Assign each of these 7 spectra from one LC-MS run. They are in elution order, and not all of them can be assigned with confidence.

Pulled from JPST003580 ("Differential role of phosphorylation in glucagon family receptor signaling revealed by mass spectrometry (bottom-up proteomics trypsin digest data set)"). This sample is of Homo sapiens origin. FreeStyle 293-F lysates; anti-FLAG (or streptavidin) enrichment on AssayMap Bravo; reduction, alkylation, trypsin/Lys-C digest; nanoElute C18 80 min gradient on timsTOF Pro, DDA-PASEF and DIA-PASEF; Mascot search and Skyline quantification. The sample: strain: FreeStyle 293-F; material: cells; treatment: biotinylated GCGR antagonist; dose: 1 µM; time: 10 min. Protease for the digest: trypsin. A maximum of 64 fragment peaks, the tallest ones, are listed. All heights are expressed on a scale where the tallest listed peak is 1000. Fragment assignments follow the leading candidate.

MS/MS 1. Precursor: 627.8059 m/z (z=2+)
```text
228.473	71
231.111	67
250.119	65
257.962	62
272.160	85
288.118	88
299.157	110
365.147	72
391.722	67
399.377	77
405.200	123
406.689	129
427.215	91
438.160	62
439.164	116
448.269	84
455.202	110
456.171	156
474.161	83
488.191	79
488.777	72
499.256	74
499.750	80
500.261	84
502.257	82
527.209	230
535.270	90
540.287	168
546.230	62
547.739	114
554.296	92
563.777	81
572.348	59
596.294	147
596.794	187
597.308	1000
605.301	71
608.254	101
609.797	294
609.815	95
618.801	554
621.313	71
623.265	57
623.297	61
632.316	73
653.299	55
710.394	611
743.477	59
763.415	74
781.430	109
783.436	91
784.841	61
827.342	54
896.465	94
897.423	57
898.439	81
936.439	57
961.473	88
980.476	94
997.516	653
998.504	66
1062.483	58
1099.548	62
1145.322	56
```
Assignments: int(ATD) = 288.118, y5++ = 299.157, b4-H2O+ = 456.171, y9++ = 499.256, b5-H2O+ = 527.209, y4+ = 540.287, y5+ = 597.308, precursor-H2O++ = 618.801, y6+ = 710.394, y7-H2O+ = 763.415, y7+ = 781.430, y8+ = 896.465, y9-NH3+ = 980.476, y9+ = 997.516, b10-H2O+ = 1062.483
Proposed peptides: {"(cam)-EATDAIGHLDR": "50%", "E(cam)ATDAIGHLDR": "15%", "anything else": "35%"}
Localization is not certain.

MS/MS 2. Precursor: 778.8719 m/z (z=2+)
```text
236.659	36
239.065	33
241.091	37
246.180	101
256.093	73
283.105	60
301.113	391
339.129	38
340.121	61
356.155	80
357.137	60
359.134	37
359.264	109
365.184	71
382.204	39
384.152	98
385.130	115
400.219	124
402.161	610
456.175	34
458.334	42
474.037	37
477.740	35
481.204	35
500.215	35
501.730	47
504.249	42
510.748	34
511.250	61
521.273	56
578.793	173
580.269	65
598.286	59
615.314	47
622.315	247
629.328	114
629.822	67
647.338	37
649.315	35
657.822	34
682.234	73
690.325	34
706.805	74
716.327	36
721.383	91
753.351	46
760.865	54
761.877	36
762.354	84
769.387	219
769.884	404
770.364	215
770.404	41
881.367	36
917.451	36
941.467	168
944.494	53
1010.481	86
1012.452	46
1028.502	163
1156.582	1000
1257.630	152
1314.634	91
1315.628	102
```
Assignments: b4-H2O+ = 382.204, b4+ = 400.219, y5-NH3+ = 504.249, b5-NH3+ = 511.250, y5+ = 521.273, y11++ = 578.793, b6-NH3+ = 598.286, b6+ = 615.314, y6+ = 622.315, y13-NH3++ = 649.315, y13++ = 657.822, y7+ = 721.383, precursor-H2O++ = 769.387, precursor-NH3++ = 769.884, b9-NH3+ = 917.451, y9+ = 941.467, y10-H2O+ = 1010.481, y10+ = 1028.502, y11+ = 1156.582, y13+ = 1314.634, y13+ iso1 = 1315.628
Proposed peptides: {"QLSAQSYGVTSSTAR selected as M+1": "85%", "anything else": "15%"}

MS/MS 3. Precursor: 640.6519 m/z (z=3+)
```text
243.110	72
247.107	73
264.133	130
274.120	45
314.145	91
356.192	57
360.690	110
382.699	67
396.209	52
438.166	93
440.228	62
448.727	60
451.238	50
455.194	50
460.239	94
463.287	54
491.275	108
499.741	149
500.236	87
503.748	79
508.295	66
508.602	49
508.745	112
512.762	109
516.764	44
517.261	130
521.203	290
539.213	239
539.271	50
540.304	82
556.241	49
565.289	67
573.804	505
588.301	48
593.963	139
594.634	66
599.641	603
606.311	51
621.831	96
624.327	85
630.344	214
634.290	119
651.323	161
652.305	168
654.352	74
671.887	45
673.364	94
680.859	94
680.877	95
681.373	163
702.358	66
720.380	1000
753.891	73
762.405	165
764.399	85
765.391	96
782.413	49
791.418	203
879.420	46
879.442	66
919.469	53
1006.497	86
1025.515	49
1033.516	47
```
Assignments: a2+ = 264.133, b2-H2O+ = 274.120, b3-NH3+ = 438.166, y7++ = 448.727, b3+ = 455.194, y8-H2O++ = 503.748, y8++ = 512.762, b4-NH3+ = 539.213, b4+ = 556.241, b5-H2O+ = 651.323, b5-NH3+ = 652.305, b6-H2O+ = 764.399, b6-NH3+ = 765.391, b6+ = 782.413, b7-NH3+ = 879.420, b8-H2O+ = 1006.497
Proposed peptides: {"QYYTLLNQAPDM(cam)LHR": "20%", "QYYTLLNQAPDMLH(cam)R": "15%", "QYYTLLNQAPD(cam)MLHR": "5%", "anything else": "60%"}
Localization is not certain.

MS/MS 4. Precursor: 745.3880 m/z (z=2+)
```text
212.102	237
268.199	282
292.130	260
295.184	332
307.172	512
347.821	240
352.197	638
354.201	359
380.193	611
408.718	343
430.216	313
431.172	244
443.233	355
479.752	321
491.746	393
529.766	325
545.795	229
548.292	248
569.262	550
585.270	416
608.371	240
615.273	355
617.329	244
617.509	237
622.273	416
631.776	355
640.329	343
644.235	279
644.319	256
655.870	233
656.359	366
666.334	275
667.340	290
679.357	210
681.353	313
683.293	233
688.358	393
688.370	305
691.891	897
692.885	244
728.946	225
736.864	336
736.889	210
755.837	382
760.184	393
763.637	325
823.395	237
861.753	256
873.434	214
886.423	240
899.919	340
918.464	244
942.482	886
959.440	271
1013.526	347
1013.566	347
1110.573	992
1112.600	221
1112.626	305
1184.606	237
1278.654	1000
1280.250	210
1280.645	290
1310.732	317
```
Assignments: b2+ = 212.102, a4+ = 352.197, b4+ = 380.193, b6+ = 548.292, y5+ = 617.329, y13-H2O++ = 679.357, y13++ = 688.370, precursor-NH3++ = 736.864, b9+ = 873.434, y8+ = 942.482, y9+ = 1013.526, y10+ = 1110.573, y12+ = 1278.654
Proposed peptides: {"(cam)-GPPAPAPEVEELAR": "40%", "anything else": "60%"}

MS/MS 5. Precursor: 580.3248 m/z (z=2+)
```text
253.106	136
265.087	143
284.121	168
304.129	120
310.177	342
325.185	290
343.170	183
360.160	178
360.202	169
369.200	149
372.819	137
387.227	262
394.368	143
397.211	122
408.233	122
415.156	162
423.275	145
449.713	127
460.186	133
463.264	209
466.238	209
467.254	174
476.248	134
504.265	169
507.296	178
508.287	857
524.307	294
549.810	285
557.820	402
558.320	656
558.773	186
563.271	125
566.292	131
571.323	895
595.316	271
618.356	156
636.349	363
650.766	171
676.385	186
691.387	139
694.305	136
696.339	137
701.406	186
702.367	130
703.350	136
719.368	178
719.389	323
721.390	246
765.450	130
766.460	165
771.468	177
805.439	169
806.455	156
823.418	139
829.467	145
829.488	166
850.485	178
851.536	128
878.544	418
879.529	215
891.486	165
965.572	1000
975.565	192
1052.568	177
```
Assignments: y2+ = 310.177, b6-H2O++ = 360.202, b6++ = 369.200, b4+ = 508.287, y4+ = 524.307, precursor-H2O++ = 571.323, b5+ = 636.349, b6-H2O+ = 719.389, y6+ = 765.450, b7+ = 850.485, y7+ = 878.544, y8+ = 965.572
Proposed peptides: {"(cam)-HSLLQTLYK": "65%", "H(cam)SLLQTLYK": "25%"}
Localization is not certain.

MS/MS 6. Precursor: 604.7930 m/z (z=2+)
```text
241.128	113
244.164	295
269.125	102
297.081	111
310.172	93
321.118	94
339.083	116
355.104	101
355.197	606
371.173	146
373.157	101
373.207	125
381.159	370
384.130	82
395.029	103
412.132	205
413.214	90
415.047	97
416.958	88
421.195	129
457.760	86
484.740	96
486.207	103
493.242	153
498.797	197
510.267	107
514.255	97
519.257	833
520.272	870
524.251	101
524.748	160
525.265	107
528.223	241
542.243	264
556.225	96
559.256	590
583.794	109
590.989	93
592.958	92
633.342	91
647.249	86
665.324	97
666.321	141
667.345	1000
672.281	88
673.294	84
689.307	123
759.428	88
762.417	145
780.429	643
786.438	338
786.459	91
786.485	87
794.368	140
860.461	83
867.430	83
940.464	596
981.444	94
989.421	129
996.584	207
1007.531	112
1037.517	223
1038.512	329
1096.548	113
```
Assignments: a2+ = 241.128, y2+ = 244.164, b2+ = 269.125, y3-H2O+ = 355.197, int(PC(cam)I) = 371.173, y3+ = 373.207, b3-NH3+ = 412.132, y8++ = 519.257, y4+ = 520.272, b4+ = 542.243, y5+ = 667.345, b5-NH3+ = 672.281, b5+ = 689.307, y6-H2O+ = 762.417, y6+ = 780.429, y7+ = 940.464, y8+ = 1037.517
Proposed peptides: {"(cam)-NPC(cam)IFFEPK": "80%", "anything else": "20%"}

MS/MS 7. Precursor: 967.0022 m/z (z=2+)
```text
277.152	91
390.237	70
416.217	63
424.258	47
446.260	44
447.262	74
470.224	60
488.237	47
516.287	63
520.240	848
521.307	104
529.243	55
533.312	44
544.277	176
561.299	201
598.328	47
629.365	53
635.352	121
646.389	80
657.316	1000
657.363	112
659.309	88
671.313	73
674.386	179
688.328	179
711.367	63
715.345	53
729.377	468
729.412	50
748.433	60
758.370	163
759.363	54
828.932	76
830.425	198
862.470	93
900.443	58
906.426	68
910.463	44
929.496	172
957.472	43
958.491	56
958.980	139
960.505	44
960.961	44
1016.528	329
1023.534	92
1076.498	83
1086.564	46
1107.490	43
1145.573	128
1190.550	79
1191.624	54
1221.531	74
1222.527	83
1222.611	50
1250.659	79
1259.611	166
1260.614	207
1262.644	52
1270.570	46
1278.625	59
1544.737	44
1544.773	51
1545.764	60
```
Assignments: b2+ = 277.152, b3+ = 390.237, y3+ = 446.260, b4+ = 447.262, a5+ = 533.312, b5-NH3+ = 544.277, b5+ = 561.299, a6+ = 646.389, b6-NH3+ = 657.363, b6+ = 674.386, y6-H2O+ = 711.367, y6+ = 729.377, y15++ = 828.932, y7+ = 830.425, b8-NH3+ = 900.443, y16++ = 910.463, y8+ = 929.496, precursor-NH3++ = 958.491, y9+ = 1016.528, b10-NH3+ = 1086.564, y10+ = 1145.573, y11+ = 1259.611, y11+ iso1 = 1260.614
Proposed peptides: {"LYIGNLNESVTPADLE(cam)K": "65%", "LYIGNLNESVTPAD(cam)LEK": "5%", "anything else": "30%"}
Localization is not certain.